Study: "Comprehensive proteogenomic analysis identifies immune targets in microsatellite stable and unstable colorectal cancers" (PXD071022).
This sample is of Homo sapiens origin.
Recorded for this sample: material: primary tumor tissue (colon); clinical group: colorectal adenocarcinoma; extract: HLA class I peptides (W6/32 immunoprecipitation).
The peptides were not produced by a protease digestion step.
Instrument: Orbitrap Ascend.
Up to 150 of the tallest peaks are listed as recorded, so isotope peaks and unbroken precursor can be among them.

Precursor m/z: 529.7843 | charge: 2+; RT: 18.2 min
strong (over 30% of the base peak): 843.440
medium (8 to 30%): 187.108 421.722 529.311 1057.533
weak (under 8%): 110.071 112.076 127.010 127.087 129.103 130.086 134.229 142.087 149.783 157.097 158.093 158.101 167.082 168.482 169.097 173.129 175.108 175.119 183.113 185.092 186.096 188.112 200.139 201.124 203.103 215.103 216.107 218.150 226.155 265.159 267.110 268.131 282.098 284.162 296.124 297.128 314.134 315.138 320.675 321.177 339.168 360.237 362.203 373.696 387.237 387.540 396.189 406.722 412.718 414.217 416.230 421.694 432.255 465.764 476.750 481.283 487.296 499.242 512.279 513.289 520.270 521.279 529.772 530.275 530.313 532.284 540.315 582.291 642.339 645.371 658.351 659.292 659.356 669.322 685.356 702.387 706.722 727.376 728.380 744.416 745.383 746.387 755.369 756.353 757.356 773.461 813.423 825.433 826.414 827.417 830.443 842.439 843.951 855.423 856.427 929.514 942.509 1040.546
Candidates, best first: {"SPEKAENKR": "80%"}
Observed mass: 1057.554 Da
Peak identities: {"175.119": "y1+", "185.092": "b2+", "314.134": "b3+", "756.353": "b7+", "158.093": "y1-NH3+", "167.082": "b2-H2O+", "296.124": "b3-H2O+", "157.097": "a2+", "158.101": "a2+ isotope", "186.096": "b2+ isotope", "297.128": "b3-H2O+ isotope", "315.138": "b3+ isotope", "757.356": "b7+ isotope"}
Likely co-fragmented peptide: DVPSEPKER, 2+, precursor 528.77. Ions: b2+ 215.103, y3+ 432.255, y4+ 529.311, y5+ 658.351, y6+ 745.383, y7+ 842.439